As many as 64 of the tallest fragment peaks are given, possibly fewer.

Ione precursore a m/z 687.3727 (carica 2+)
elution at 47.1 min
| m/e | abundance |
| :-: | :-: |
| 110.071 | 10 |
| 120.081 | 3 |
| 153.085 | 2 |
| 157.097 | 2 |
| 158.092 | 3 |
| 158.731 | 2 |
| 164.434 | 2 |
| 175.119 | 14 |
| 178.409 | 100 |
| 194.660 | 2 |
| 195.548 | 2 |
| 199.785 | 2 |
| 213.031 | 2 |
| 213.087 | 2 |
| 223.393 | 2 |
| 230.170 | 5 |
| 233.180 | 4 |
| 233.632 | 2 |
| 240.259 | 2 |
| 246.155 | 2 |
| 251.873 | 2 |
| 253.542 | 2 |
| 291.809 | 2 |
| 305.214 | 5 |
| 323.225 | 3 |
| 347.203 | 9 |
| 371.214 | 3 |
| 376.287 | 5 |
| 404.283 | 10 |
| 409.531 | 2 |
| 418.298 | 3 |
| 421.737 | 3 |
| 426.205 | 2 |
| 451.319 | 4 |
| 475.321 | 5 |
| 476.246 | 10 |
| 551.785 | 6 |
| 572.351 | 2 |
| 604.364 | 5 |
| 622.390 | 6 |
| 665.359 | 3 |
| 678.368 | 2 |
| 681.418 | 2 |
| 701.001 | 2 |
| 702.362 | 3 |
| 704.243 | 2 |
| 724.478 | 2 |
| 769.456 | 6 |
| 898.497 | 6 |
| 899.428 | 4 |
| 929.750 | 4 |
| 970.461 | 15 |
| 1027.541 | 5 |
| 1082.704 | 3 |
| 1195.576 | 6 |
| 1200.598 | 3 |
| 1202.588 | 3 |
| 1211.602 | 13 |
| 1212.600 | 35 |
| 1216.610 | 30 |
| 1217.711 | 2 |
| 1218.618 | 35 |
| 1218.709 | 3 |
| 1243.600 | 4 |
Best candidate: (+304.21)-VAFFEETAR
Match confidence: 0.99
Monoisotopic mass: 1372.7312 Da
From protein: Aminoacylase-1 (ACY1, Q03154)
Residues: 35-43
Organism: Homo sapiens
Annotated peaks: [(175.119, "y1 +R"), (246.155, "y2 +A"), (347.203, "y3 +T"), (476.246, "y4 +E"), (899.428, "y7 +FFE"), (970.461, "y8 +A"), (404.283, "b1 +(+304.21)-V"), (475.321, "b2 +A"), (622.390, "b3 +F"), (769.456, "b4 +F"), (898.497, "b5 +E"), (1027.541, "b6 +E"), (158.092, "y1-NH3"), (376.287, "a1"), (678.368, "prec-H2O++"), (120.081, "imm F"), (305.214, "tag ion")]

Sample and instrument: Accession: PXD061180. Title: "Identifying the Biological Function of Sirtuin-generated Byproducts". The sample analysed here came from Homo sapiens. enzyme=trypsin. Fragmentation by HCD; spectra measured on Orbitrap Fusion Lumos.